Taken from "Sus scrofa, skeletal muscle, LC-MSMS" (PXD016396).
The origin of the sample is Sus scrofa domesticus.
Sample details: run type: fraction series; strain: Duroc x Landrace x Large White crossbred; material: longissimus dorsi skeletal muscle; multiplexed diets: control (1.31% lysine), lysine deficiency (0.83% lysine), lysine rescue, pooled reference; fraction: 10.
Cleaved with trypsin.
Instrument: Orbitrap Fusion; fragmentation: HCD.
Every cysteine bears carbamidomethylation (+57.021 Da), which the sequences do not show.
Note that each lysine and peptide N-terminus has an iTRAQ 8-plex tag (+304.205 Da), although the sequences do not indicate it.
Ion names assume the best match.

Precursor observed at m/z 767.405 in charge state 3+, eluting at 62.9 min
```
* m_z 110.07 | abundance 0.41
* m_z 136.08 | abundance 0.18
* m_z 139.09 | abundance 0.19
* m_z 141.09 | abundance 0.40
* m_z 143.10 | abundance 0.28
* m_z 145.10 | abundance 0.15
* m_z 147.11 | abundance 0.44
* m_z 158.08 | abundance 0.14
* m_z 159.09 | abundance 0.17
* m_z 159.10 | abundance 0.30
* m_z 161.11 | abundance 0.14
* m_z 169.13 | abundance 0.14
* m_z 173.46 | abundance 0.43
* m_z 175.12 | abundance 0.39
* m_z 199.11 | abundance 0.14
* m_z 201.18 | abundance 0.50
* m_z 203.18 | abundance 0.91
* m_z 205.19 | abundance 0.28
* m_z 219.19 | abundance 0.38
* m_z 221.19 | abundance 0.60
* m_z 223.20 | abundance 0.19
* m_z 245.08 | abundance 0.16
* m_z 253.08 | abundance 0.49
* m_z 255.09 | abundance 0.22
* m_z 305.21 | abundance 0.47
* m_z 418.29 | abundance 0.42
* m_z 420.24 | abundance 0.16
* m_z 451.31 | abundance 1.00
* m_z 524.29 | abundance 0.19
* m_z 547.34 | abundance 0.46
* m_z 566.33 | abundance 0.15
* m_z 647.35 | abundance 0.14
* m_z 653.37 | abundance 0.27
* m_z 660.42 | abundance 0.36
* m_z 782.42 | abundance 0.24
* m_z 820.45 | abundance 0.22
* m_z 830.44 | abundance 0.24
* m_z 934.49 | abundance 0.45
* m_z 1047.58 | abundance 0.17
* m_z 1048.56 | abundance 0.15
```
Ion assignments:
| m/z | ion |
|---|---|
| 451.31 | y1 |
| 566.33 | y2 |
| 653.37 | y3 |
| 782.42 | y4 |
| 418.29 | b1 |
| 547.34 | b2 |
| 660.42 | b3 |
| 820.45 | b4 |
| 934.49 | b5 |
| 1047.58 | b6 |
Call: LEICNLTADALESDK
Confidence: 0.99
Modifications: only the fixed ones
Elemental formula: C84[13C]14H166N24[15N]2O34S
Theoretical neutral mass: 2299.2191 Da
Matched intensity: 29%
Bonds covered: 10 of 14
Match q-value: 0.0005
Precursor neutral mass: 2299.193 Da
Order not fixed by the main ion series: T7-L11